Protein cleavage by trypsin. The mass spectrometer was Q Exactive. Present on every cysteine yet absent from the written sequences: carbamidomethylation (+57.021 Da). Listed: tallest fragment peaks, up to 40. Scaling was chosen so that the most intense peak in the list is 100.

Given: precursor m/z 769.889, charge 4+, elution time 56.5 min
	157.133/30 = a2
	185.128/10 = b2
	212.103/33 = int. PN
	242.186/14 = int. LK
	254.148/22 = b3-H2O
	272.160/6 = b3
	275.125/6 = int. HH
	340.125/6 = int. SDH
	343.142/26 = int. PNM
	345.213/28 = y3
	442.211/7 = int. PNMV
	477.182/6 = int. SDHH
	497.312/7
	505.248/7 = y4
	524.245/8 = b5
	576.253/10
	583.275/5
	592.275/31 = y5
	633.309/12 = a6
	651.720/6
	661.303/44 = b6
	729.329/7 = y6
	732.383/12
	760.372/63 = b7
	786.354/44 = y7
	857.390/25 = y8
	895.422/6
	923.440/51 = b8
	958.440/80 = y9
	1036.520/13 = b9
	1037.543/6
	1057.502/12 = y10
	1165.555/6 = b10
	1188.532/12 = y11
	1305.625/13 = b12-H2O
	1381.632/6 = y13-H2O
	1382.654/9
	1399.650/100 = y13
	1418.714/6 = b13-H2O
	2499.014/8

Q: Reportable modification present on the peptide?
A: No reportable modification.

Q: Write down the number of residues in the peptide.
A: Its length is 28 residues.

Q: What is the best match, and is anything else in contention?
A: ALSDHHVYLEGTLLKPNMVTAGHSCPTK
Estimated confidence: near certain, 99%
Alternatives: nothing close

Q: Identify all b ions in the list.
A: b2, b3, b5, b6, b7, b8, b9 and b10.

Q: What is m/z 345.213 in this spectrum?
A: The peak at m/z 345.213 is the ion y3, which here means the last 3 residues (PTK), charge 1+.

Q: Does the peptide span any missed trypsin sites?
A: Count: 0.

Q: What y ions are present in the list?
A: y3, y4, y5, y6, y7, y8, y9, y10, y11 and y13.